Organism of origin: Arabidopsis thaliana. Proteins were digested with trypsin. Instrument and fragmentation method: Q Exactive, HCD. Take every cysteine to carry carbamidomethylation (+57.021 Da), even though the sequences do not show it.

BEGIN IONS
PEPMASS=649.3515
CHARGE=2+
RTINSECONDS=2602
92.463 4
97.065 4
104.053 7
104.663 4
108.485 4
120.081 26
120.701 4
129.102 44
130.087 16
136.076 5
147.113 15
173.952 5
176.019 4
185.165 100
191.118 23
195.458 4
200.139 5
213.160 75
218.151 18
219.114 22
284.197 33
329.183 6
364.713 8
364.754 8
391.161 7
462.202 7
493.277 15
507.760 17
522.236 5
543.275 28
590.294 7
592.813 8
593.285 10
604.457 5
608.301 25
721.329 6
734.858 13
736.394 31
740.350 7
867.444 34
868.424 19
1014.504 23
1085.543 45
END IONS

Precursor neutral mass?
In daltons, 1296.688, from (m/z − 1.00728) × 2.

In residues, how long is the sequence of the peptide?
11 residues.

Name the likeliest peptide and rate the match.
LVAFMKDFQAK
Conf.: 0.99

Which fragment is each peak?
- imm M, 104.053
- imm F, 120.081
- y1-H2O, 129.102
- y1-NH3, 130.087
- y1, 147.113
- a2, 185.165
- int. AF-CO, 191.118
- y2-H2O, 200.139
- b2, 213.160
- y2, 218.151
- int. AF, 219.114
- b3, 284.197
- y3-NH3, 329.183
- int. DFQ, 391.161
- y4, 493.277
- y8++, 507.760
- int. FMKD, 522.236
- y9++, 543.275
- y5-H2O, 590.294
- y10++, 592.813
- y5, 608.301
- y6, 736.394
- y7, 867.444
- y8, 1014.504
- y9, 1085.543

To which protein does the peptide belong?
Phosphoserine aminotransferase 1, chloroplastic (PSAT1, Q96255), residues 418 to 428; number of other genes with the same peptide: 2.

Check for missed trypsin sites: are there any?
Yes: after K6 (1 in all).